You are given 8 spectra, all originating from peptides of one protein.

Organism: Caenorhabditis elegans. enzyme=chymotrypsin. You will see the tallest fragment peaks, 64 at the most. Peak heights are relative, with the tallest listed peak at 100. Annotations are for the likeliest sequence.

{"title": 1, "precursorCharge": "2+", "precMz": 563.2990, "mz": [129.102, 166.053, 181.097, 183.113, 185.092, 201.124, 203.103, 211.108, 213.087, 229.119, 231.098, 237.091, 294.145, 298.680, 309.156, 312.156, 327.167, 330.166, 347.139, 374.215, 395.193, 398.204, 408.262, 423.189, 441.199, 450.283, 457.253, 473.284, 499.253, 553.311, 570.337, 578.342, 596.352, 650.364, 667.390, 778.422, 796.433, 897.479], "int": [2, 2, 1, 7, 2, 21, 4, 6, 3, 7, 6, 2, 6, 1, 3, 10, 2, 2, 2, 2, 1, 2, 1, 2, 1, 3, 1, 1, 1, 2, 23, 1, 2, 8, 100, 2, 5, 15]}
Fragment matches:
374.215 y3
473.284 y4
570.337 y5
667.390 y6
796.433 y7
897.479 y8
229.119 b2
330.166 b3
553.311 y5-NH3
650.364 y6-NH3
778.422 y7-H2O
211.108 b2-H2O
312.156 b3-H2O
441.199 b4-H2O
201.124 a2
203.103 int. TE-CO
213.087 int. TE-H2O
231.098 int. TE
450.283 int. PPVR
578.342 int. PPVRQ
Proposed sequence: EVTEPPVRQA
Posterior probability: 0.99

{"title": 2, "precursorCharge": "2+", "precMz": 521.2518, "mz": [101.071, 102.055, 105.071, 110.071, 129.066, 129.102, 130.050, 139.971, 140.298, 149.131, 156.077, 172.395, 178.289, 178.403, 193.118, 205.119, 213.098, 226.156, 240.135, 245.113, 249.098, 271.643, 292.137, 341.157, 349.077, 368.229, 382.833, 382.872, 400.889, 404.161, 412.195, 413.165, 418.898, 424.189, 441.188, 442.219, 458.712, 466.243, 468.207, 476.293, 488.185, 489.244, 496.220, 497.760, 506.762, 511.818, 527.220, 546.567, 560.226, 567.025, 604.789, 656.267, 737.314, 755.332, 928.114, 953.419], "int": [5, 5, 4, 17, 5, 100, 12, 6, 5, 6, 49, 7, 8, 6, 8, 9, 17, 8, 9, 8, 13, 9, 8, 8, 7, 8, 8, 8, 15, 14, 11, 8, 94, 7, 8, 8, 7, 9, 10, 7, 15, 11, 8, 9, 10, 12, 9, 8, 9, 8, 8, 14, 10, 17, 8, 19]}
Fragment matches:
156.077 y1
213.098 y2
341.157 y4
412.195 y5
527.220 y6
656.267 y7
755.332 y8
442.219 y9++
368.229 b4-H2O
102.055 imm E
110.071 imm H
Proposed sequence: ASKVEDAGAGH
Posterior probability: 0.99

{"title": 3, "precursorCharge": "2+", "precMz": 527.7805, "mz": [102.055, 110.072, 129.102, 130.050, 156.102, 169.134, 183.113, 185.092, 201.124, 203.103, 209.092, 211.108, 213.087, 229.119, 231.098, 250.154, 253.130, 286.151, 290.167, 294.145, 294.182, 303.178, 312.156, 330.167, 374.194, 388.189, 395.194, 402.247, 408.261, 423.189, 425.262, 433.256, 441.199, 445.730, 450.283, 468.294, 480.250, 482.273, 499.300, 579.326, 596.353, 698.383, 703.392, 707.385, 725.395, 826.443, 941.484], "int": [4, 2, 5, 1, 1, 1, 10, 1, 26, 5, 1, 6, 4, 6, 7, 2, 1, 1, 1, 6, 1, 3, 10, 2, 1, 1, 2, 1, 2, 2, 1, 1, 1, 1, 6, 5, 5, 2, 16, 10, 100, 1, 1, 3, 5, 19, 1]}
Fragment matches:
303.178 y2
402.247 y3
499.300 y4
250.154 y4++
596.353 y5
725.395 y6
826.443 y7
229.119 b2
330.167 b3
130.050 y1-NH3
286.151 y2-NH3
482.273 y4-NH3
579.326 y5-NH3
290.167 y5-NH3++
707.385 y6-H2O
211.108 b2-H2O
312.156 b3-H2O
441.199 b4-H2O
102.055 a1
201.124 a2
203.103 int. TE-CO
213.087 int. TE-H2O
231.098 int. TE
294.182 int. PPV
450.283 int. PPVR
Proposed sequence: EVTEPPVRQ
Posterior probability: 0.99

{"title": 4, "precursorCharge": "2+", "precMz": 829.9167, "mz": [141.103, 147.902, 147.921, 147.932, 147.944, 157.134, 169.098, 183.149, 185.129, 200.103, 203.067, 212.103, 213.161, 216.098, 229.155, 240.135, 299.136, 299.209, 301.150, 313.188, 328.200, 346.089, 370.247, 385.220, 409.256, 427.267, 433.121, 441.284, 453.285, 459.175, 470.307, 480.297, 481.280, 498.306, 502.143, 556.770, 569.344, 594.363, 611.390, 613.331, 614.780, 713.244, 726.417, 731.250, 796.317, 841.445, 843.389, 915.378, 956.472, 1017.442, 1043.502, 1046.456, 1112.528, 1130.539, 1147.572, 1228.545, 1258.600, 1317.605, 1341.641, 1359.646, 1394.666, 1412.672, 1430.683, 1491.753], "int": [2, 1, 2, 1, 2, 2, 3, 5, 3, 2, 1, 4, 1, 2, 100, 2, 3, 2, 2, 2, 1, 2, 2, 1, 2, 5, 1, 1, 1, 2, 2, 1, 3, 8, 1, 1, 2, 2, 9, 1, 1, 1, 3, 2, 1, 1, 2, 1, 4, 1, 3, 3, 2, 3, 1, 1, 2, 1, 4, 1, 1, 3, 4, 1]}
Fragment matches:
229.155 y2
299.209 b3
427.267 b4
498.306 b5
611.390 b6
726.417 b7
841.445 b8
956.472 b9
1043.502 b10
1130.539 b11
1258.600 b12
1359.646 b13
1430.683 b14
409.256 b4-H2O
480.297 b5-H2O
481.280 b5-NH3
594.363 b6-NH3
1112.528 b11-H2O
556.770 b11-H2O++
1341.641 b13-H2O
1412.672 b14-H2O
470.307 a5
141.103 int. AP-CO
157.134 int. AI-CO
169.098 int. AP
185.129 int. AI
200.103 int. QA
203.067 int. DS
216.098 int. SQ
301.150 int. QTA
313.188 int. QAI
328.200 int. KQA
346.089 int. DDD
385.220 int. GKQA
433.121 int. DDDS
441.284 int. KQAI
459.175 int. IDDD
Proposed sequence: LGKQAIDDDSSQTAPI
Posterior probability: 0.99

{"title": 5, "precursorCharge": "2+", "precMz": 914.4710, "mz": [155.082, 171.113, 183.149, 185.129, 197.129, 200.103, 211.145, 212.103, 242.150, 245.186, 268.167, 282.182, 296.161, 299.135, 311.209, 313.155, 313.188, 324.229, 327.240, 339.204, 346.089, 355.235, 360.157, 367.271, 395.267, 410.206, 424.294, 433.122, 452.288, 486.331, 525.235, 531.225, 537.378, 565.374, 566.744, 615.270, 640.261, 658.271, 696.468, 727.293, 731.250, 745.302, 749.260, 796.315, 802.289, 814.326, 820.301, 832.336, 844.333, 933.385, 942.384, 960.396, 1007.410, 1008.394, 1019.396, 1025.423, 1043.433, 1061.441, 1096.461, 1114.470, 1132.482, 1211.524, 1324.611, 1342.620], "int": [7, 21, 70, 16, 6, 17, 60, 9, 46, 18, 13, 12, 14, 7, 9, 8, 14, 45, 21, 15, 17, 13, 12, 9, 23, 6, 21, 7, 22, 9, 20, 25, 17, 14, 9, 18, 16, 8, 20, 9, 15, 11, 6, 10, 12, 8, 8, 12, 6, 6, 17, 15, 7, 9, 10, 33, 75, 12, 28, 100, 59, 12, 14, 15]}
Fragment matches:
245.186 y2
486.331 y5
696.468 y7
200.103 b2
313.188 b3
658.271 b6
745.302 b7
832.336 b8
960.396 b9
1061.441 b10
1132.482 b11
1342.620 b13
355.235 y4-H2O
296.161 b3-NH3
410.206 b4-H2O
525.235 b5-H2O
640.261 b6-H2O
727.293 b7-H2O
814.326 b8-H2O
942.384 b9-H2O
1043.433 b10-H2O
1114.470 b11-H2O
1211.524 b12-H2O
1324.611 b13-H2O
171.113 int. GL
183.149 int. PI-CO
185.129 int. AI
211.145 int. PI
242.150 int. LAG
282.182 int. API
324.229 int. PIL
346.089 int. DDD
395.267 int. APIL
433.122 int. DDDS
452.288 int. PILAG
565.374 int. PILAGL
Proposed sequence: QAIDDDSSQTAPILAGLL
Posterior probability: 0.99

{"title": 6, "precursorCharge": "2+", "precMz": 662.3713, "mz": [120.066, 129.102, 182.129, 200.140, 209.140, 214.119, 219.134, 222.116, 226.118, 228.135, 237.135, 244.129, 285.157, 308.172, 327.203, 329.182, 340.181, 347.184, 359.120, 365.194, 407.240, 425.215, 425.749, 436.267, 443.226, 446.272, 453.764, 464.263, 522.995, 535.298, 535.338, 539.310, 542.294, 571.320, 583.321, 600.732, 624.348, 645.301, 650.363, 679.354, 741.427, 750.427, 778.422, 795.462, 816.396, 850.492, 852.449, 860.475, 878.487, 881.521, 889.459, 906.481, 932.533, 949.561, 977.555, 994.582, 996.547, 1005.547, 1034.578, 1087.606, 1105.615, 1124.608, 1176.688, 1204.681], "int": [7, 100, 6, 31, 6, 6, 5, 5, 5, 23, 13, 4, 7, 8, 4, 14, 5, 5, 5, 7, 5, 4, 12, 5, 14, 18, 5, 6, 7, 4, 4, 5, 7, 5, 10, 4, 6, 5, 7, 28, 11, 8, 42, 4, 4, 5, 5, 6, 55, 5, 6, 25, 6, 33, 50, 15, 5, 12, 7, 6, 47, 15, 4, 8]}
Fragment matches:
120.066 y1
219.134 y2
583.321 y5
881.521 y8
996.547 y9
1124.608 y11
200.140 b2
443.226 b5
571.320 b6
741.427 b8
878.487 b9
977.555 b10
1105.615 b11
1204.681 b12
329.182 y3-H2O
182.129 b2-H2O
425.215 b5-H2O
624.348 b7-H2O
860.475 b9-H2O
1087.606 b11-H2O
850.492 a9
949.561 a10
1176.688 a12
308.172 int. AVH
327.203 int. VQV
365.194 int. HVQ
407.240 int. AVHV
436.267 int. KAVH
464.263 int. VHVQ
Proposed sequence: AKGADKAVHVQVT
Posterior probability: 0.95

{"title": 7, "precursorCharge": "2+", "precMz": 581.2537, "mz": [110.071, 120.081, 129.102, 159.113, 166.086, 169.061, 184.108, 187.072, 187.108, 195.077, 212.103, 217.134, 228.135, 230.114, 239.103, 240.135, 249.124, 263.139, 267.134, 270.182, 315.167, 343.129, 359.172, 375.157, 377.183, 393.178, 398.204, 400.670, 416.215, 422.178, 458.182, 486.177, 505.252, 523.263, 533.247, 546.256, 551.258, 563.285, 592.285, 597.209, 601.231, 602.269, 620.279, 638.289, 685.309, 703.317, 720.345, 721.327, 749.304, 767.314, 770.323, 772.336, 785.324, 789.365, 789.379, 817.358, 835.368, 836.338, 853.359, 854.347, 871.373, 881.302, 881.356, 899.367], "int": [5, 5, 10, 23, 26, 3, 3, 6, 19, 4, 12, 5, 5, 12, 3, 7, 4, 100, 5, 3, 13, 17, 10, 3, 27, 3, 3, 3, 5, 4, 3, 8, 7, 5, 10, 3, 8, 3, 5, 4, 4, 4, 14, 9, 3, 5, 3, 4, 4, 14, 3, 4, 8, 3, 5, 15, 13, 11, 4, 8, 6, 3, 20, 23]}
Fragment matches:
166.086 y1
263.139 y2
377.183 y3
187.072 b2
551.258 b5
638.289 b6
785.324 b7
899.367 b8
359.172 y3-H2O
169.061 b2-H2O
533.247 b5-H2O
620.279 b6-H2O
721.327 b7-CH4SO
767.314 b7-H2O
835.368 b8-CH4SO
881.356 b8-H2O
523.263 a5
871.373 a8
184.108 int. NP-CO
212.103 int. NP
228.135 int. VQ
486.177 int. HSM(+15.99)N
110.071 imm H
120.081 imm F
Proposed sequence: EGVQHSM(+15.99)NPF
Posterior probability: 0.99

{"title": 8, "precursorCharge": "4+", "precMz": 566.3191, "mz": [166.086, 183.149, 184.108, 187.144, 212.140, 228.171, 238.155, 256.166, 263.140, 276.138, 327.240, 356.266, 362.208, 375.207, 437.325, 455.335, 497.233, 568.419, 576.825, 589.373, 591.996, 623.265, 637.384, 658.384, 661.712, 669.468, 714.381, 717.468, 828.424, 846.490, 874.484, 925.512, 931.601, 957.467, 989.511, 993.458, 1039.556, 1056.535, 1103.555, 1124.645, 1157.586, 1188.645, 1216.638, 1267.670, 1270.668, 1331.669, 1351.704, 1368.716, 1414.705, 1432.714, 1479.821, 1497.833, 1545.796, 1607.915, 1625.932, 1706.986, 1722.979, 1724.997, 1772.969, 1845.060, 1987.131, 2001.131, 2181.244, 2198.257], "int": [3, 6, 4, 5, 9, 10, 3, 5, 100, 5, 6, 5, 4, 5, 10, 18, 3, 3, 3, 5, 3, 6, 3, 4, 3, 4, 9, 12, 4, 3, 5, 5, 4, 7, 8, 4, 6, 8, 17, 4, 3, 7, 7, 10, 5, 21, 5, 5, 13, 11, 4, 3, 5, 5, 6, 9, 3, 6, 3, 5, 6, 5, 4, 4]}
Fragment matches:
166.086 y1
263.140 y2
362.208 y3
589.373 y5
717.468 y6
931.601 y8
637.384 y12++
1987.131 y18
276.138 b2
375.207 b3
874.484 b7
989.511 b8
1103.555 b10
1216.638 b11
1331.669 b12
1432.714 b13
1545.796 b14
1772.969 b16
212.140 b2-CH4SO
925.512 b8-CH4SO
1039.556 b10-CH4SO
1267.670 b12-CH4SO
1368.716 b13-CH4SO
1414.705 b13-H2O
846.490 a7
1188.645 a11
228.171 int. KV
327.240 int. VKV
356.266 int. KVK
455.335 int. KVKV
Proposed sequence: M(+15.99)KVTREIDGGLDTIKVKVPF
Posterior probability: 0.99

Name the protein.
Electron transfer flavoprotein subunit beta (etfb-1, Q9TXI4).

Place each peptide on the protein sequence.
EGVQHSMNPF (29-38), AKGADKAVHVQVT (77-89), LGKQAIDDDSSQTAPI (119-134), QAIDDDSSQTAPILAGLL (122-139), ASKVEDAGAGH (147-157), MKVTREIDGGLDTIKVKVPF (158-177), EVTEPPVRQ (224-232), EVTEPPVRQA (224-233).

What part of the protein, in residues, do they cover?
Residue count: 85 covered of 255 total (33%).